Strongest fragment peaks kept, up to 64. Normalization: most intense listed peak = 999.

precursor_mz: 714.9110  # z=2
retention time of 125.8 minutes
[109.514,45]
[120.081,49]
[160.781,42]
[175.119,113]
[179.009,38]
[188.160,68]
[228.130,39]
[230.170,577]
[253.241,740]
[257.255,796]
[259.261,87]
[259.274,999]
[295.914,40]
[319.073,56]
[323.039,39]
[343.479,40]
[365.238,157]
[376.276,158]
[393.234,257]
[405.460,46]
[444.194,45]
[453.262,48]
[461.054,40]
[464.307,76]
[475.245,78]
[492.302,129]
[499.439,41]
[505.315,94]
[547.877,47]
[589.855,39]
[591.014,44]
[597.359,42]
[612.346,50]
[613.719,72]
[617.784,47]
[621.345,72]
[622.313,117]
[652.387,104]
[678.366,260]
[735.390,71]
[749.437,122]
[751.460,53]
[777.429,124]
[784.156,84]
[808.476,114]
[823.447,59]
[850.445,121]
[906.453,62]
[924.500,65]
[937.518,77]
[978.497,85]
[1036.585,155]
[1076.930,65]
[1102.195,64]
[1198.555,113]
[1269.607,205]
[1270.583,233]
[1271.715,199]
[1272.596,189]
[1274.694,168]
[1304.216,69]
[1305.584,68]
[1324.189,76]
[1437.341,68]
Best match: (+229.16)-YVEGVFEK(+229.16), 0.99
Theoretical neutral mass: 1427.8066 Da
Backbone bonds with an ion: 7 of 7
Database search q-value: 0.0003
Protein: mitogen-activated protein kinase kinase (MGAL_10B034566, A0A0C5PIY5)
Protein positions: 354-361
Species: Mytilus galloprovincialis
Assignments:
[109.514,45] unknown
[120.081,49] imm F
[160.781,42] unknown
[175.119,113] unknown
[179.009,38] unknown
[188.160,68] unknown
[228.130,39] unknown
[230.170,577] intact tag
[253.241,740] unknown
[257.255,796] unknown
[259.261,87] unknown
[259.274,999] unknown
[295.914,40] unknown
[319.073,56] unknown
[323.039,39] unknown
[343.479,40] unknown
[365.238,157] a1
[376.276,158] y1
[393.234,257] b1
[405.460,46] unknown
[444.194,45] unknown
[453.262,48] unknown
[461.054,40] unknown
[464.307,76] a2
[475.245,78] unknown
[492.302,129] b2
[499.439,41] unknown
[505.315,94] y2
[547.877,47] unknown
[589.855,39] unknown
[591.014,44] unknown
[597.359,42] unknown
[612.346,50] unknown
[613.719,72] unknown
[617.784,47] unknown
[621.345,72] b3
[622.313,117] unknown
[652.387,104] y3
[678.366,260] b4
[735.390,71] unknown
[749.437,122] a5
[751.460,53] y4
[777.429,124] b5
[784.156,84] unknown
[808.476,114] y5
[823.447,59] unknown
[850.445,121] unknown
[906.453,62] unknown
[924.500,65] b6
[937.518,77] y6
[978.497,85] unknown
[1036.585,155] y7
[1076.930,65] unknown
[1102.195,64] unknown
[1198.555,113] unknown
[1269.607,205] unknown
[1270.583,233] unknown
[1271.715,199] unknown
[1272.596,189] unknown
[1274.694,168] unknown
[1304.216,69] unknown
[1305.584,68] unknown
[1324.189,76] unknown
[1437.341,68] unknown

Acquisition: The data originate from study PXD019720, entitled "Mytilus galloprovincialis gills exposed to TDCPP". This one is from Mytilus galloprovincialis. The sample: run type: fraction series; material: gills; mixed conditions: control, solvent control (acetone) and TDCPP 10 µg/L at 7 and 28 days; extract: high pH reversed-phase peptide fraction; fraction: fraction 4. Enzyme: trypsin. These spectra were measured on LTQ Orbitrap Elite.